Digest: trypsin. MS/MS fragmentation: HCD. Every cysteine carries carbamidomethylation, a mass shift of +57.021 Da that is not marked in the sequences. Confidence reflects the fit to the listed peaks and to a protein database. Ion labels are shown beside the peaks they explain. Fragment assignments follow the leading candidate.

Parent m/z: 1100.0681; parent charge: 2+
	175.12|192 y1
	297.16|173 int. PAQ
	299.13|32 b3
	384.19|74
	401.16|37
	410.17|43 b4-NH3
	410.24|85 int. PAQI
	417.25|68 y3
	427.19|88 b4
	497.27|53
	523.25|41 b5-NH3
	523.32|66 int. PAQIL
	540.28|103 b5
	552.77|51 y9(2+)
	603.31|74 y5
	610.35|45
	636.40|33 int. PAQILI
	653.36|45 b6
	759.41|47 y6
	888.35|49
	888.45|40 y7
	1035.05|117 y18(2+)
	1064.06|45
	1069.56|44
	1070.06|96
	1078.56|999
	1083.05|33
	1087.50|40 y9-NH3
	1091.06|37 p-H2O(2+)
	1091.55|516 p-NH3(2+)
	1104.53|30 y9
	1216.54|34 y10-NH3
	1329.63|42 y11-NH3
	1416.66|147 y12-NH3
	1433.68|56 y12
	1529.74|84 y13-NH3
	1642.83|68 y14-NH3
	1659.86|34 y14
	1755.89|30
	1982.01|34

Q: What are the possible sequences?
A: (carb)-SPAQILISLESEERGELER
Posterior probability: 99%

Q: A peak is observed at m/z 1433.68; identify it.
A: The signal at m/z 1433.68 corresponds to y12, namely the last 12 residues (SLESEERGELER), charge 1+.

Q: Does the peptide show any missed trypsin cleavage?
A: 1 missed, following R14.

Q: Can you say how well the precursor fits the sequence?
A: From the calculated m/z, 1100.0662, an error of +1.7 ppm follows.